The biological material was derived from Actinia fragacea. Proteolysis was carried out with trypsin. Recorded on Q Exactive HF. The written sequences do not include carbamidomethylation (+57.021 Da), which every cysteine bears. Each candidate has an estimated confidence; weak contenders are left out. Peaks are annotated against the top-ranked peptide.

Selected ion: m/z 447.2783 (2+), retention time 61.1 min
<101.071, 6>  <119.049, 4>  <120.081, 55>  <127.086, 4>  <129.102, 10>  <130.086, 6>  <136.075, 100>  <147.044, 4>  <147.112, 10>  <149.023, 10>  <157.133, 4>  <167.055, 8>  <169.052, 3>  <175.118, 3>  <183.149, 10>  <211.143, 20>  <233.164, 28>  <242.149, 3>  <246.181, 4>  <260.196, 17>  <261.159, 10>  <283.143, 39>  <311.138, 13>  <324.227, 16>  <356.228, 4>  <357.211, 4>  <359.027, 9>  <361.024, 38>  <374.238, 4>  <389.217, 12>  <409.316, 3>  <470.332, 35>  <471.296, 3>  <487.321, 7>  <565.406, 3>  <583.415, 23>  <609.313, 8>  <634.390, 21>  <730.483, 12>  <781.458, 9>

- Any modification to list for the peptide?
  No, none.

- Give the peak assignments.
  147.112  y1
260.196  y2
470.332  y4
583.415  y5
730.483  y6
311.138  b2
129.102  y1-H2O
130.086  y1-NH3
283.143  a2
183.149  int. LP-CO
211.143  int. LP
324.227  int. LPI
471.296  int. FLPI
120.081  imm(F)
136.075  imm(Y)

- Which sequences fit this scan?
  YFLPIIK
Estimated confidence: high, 99%
Probably co-isolated: LFFLQVK [z=2] - y2 246.181, b2 261.159, y3 374.238, y4 487.321, y5 634.390, y6 781.458